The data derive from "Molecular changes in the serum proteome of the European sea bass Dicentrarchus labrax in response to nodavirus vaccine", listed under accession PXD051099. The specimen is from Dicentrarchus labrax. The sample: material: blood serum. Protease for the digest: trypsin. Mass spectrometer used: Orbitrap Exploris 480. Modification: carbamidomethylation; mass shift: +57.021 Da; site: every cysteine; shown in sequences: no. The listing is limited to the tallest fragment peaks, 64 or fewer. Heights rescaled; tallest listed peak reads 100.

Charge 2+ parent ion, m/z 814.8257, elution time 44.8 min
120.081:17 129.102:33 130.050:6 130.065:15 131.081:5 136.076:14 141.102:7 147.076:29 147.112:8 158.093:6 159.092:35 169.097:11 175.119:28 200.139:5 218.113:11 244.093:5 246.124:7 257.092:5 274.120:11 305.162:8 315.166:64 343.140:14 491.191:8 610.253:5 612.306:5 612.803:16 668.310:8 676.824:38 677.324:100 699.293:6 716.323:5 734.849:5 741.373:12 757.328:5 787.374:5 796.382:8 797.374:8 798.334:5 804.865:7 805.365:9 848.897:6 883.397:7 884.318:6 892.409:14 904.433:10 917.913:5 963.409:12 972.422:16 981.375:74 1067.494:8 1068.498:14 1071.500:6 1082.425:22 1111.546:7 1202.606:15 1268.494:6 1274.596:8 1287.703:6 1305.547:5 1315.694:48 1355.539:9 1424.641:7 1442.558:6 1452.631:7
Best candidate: WSSWTPCNSCTDK (0.99)
Precursor mass error: -1.6 ppm; Matched intensity: 26%; Bond coverage: 8 of 12; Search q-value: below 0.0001; From protein: MACPF domain-containing protein (A0A8C4EN75); Taxon: Dicentrarchus labrax; Observed mass: 1627.637 Da
Ions assigned: y1-H2O = 129.102, y1 = 147.112, imm. W = 159.092, a2 = 246.124, b2 = 274.120, b3-H2O = 343.140, y8++ = 491.191, y5 = 610.253, y7 = 884.318, y8 = 981.375, y9 = 1082.425, y10 = 1268.494, y11 = 1355.539, y12 = 1442.558